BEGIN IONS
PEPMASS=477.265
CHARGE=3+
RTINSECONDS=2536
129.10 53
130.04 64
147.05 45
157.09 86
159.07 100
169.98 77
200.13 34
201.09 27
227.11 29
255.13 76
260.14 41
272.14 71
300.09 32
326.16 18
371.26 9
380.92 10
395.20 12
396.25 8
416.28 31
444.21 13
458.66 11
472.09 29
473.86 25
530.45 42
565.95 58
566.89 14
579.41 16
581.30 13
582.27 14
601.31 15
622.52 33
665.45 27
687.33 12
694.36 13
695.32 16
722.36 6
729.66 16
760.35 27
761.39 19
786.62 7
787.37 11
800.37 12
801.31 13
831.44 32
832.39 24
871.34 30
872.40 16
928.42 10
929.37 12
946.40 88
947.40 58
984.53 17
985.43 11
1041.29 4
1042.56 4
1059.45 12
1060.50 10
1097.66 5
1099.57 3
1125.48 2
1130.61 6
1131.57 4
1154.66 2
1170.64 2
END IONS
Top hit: WLAIDASARGEIK [99%]
Modified residues: none
Bonds covered: 9 of 12
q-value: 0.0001
Observed mass: 1428.773 Da
Residues the ladder does not order: S7-R9, G10-E11
Ions assigned: 147.05 (y1); 260.14 (y2); 760.35 (y7); 380.92 (y7(2+)); 831.44 (y8); 416.28 (y8(2+)); 946.40 (y9); 473.86 (y9(2+)); 1059.45 (y10); 530.45 (y10(2+)); 1130.61 (y11); 565.95 (y11(2+)); 622.52 (y12(2+)); 300.09 (b2); 984.53 (b9); 1170.64 (b11); 129.10 (y1-18); 928.42 (y9-18); 929.37 (y9-17); 1042.56 (y10-17); 581.30 (b5-18); 272.14 (a2); 371.26 (b3 or y3-18); 159.07 (Imm-W); 947.40 (y9 isotope); 985.43 (b9 isotope); 1131.57 (y11 isotope)

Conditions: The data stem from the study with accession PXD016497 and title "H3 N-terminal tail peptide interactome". This sample is of Xenopus laevis origin. Experimental condition: material: egg extract; extract: biotinylated H3.3 N-terminal tail peptide pull-down, streptavidin beads. Proteolysis was carried out with trypsin. Spectra from Orbitrap Fusion, fragmentation method HCD. Fragments were measured at unit resolution, so match them within 0.5 m/z.